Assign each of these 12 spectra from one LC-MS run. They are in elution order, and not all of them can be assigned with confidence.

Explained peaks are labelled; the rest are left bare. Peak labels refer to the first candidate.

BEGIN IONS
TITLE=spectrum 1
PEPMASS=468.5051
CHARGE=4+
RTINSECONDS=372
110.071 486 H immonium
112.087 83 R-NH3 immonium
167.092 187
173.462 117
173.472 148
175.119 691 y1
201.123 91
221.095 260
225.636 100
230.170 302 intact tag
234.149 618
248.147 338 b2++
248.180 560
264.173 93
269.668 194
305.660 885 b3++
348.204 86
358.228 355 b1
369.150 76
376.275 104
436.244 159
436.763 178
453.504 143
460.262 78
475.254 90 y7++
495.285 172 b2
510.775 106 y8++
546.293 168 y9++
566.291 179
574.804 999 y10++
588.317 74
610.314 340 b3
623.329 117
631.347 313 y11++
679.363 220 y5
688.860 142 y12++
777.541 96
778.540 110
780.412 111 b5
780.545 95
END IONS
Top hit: [TMT6plex]-QHDIGAANRPNVH[Carbamidomethyl]R
Estimated probability: 70%
Also possible: anything else - 30%

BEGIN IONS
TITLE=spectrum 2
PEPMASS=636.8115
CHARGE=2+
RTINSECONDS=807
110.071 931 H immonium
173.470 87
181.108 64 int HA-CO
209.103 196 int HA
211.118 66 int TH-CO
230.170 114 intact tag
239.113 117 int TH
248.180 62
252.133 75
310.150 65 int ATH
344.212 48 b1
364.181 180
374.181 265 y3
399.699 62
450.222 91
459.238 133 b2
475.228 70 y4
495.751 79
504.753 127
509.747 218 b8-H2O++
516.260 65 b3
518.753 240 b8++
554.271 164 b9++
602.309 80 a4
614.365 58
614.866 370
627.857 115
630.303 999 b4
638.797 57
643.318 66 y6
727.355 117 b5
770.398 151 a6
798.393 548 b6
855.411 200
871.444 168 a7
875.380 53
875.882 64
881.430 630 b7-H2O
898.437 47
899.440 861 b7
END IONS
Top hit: [TMT6plex]-NDGNPATHAF
Estimated probability: 99%

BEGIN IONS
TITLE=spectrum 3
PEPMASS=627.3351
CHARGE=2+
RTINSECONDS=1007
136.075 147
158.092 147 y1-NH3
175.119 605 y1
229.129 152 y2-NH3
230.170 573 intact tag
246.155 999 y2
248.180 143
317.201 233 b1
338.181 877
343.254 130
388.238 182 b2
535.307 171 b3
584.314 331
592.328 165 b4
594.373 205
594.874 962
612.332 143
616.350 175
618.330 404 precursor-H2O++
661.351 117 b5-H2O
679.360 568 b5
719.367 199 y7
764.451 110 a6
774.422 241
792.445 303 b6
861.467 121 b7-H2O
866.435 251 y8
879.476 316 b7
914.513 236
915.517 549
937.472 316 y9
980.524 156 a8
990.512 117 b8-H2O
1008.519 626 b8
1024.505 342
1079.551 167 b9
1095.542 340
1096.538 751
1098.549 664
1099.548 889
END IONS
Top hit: [TMT6plex]-SAFGSISEAR
Estimated probability: 99%

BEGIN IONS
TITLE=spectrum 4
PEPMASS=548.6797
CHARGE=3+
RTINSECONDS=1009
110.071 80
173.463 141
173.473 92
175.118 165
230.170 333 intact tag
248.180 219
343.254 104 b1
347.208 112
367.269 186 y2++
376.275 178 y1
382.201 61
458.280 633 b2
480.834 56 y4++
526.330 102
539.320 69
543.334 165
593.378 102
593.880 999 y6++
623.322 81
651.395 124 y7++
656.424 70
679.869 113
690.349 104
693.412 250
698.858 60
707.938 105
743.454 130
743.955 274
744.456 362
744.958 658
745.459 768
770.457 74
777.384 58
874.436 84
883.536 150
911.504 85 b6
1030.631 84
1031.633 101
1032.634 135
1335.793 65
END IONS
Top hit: [TMT6plex]-LDPQ[Deamidated]LNK[TMT6plex]K[TMT6plex]
Estimated probability: 65%
Also possible: [TMT6plex]-LDPQLN[Deamidated]K[TMT6plex]K[TMT6plex] - 35%

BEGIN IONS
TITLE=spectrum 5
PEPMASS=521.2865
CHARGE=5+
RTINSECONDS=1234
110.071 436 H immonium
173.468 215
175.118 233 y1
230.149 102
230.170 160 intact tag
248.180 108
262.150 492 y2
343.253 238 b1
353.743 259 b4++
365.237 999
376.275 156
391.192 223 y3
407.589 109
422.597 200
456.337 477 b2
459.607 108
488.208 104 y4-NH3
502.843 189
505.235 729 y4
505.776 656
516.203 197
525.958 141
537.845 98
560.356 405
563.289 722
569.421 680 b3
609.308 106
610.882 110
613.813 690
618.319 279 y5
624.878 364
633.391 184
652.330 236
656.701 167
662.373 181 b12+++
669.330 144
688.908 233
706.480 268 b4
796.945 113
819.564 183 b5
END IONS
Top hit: [TMT6plex]-IILHLK[TMT6plex]DEQTD[Carbamidomethyl]YLNESR
Estimated probability: 15%
Also possible: [TMT6plex]-IILHLK[TMT6plex]D[Carbamidomethyl]EQTDYLNESR - 15%; [TMT6plex]-IILHLK[TMT6plex]DE[Carbamidomethyl]QTDYLNESR - 10%; anything else - 60%

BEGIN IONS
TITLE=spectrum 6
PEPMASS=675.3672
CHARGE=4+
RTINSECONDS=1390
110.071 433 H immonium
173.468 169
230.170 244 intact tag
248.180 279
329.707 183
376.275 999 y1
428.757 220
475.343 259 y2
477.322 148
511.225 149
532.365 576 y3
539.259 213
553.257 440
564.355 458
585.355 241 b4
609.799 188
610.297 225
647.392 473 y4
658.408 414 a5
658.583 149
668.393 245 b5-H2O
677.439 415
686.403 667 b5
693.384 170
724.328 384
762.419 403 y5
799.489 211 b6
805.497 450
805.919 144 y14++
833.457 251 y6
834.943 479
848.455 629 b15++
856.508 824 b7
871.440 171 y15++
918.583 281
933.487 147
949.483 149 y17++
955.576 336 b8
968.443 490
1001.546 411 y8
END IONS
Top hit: [TMT6plex]-LGGQTIGVMVTASHNPAADN[Deamidated]GVK[TMT6plex] via the M+2 peak
Estimated probability: 90%

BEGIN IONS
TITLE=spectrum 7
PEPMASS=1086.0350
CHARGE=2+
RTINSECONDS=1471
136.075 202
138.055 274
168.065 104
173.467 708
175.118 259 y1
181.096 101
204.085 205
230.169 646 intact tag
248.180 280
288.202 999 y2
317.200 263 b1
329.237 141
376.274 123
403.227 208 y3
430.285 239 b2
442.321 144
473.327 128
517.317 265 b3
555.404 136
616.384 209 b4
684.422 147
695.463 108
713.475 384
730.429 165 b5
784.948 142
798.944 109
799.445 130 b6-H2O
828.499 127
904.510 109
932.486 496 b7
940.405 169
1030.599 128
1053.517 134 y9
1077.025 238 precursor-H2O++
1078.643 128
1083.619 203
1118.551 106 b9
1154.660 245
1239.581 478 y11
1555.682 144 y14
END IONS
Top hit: [TMT6plex]-SISVNSDGETFISSDDLR
Estimated probability: 99%

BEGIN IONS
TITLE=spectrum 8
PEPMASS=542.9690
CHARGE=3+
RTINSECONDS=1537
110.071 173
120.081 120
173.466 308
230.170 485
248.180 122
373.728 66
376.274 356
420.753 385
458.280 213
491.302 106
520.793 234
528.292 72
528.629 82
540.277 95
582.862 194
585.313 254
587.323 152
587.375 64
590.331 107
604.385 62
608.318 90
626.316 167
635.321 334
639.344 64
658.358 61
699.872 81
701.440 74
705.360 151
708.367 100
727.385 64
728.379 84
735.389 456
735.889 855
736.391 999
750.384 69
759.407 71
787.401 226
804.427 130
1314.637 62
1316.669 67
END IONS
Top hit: no peptide assigned

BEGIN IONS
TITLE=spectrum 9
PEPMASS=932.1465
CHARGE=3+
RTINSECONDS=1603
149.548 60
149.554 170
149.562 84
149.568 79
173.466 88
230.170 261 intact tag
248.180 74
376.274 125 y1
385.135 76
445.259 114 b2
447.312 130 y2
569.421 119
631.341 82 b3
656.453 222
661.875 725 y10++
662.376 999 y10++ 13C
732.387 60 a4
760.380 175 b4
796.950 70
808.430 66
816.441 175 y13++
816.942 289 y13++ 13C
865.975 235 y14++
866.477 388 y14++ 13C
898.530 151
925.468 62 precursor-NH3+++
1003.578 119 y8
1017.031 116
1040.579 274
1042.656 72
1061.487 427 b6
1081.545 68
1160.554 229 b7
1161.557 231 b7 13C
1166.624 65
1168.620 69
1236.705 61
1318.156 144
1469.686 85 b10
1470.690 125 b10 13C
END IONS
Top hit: [TMT6plex]-SQWEWDVPPDYRPGMTVAAK[TMT6plex] via the M+3 peak
Estimated probability: 90%

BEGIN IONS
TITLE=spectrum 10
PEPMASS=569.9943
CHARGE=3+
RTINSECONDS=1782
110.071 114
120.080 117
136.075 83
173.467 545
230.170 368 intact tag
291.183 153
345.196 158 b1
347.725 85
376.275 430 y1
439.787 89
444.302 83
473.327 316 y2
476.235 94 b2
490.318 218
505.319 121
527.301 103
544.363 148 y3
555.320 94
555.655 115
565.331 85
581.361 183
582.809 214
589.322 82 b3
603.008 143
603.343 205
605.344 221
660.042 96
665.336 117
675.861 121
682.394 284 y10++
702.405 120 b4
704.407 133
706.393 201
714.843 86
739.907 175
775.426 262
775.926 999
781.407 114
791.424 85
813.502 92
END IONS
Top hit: [TMT6plex]-DMLLPTLEAPK[TMT6plex] + a sodium ion in place of a proton (+21.982 Da) (site open)
Estimated probability: 90%

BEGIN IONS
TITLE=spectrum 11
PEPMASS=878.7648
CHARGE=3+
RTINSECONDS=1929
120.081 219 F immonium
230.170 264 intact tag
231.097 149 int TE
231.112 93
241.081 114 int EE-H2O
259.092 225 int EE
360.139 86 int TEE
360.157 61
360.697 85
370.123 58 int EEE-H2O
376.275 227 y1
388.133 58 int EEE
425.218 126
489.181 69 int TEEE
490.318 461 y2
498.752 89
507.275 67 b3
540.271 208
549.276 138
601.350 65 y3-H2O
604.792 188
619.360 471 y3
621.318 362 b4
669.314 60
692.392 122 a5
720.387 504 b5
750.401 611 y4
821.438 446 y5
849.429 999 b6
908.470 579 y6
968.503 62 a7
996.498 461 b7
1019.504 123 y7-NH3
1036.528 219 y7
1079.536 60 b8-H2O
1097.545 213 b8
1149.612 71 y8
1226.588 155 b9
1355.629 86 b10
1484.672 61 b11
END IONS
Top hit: [TMT6plex]-GGYNVEFTEEELQSAMENK[TMT6plex] via the M+1 peak
Estimated probability: 99%

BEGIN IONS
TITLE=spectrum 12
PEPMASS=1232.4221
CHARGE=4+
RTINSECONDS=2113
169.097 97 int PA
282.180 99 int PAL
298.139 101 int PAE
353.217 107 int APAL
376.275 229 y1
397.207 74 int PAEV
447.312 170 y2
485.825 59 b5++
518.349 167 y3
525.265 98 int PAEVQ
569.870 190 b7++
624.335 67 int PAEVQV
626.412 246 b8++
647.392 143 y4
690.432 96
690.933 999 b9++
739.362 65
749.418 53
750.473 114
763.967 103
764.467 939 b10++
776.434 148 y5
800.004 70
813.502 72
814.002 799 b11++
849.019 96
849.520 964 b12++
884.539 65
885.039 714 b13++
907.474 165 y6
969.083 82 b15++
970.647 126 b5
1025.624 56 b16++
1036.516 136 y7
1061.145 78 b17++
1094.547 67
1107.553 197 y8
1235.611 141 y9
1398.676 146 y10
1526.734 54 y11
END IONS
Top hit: [TMT6plex]-K[TMT6plex]LVGNPALEFVAAPALAPAEVQVDQNLLAQYQAEMEEAAK[TMT6plex] via the M+2 peak
Estimated probability: 85%
Also possible: [TMT6plex]-K[TMT6plex]LVGNPALEFVAAPALAPAEVQVDQN[Deamidated]LLAQYQAEMEEAAK[TMT6plex] via the M+1 peak - 10%

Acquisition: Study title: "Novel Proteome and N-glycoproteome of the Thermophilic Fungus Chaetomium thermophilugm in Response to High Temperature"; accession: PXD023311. Origin (species): Thermochaetoides thermophila. Sample conditions: strain: CGMCC 3.17990; material: mycelium; medium: CCM medium; time: 3 days growth; temperature: 30, 50 and 55 °C mixed in one TMT set; fraction: 6. Digestion protease: trypsin. Instrument = Q Exactive Plus; fragmentation = HCD.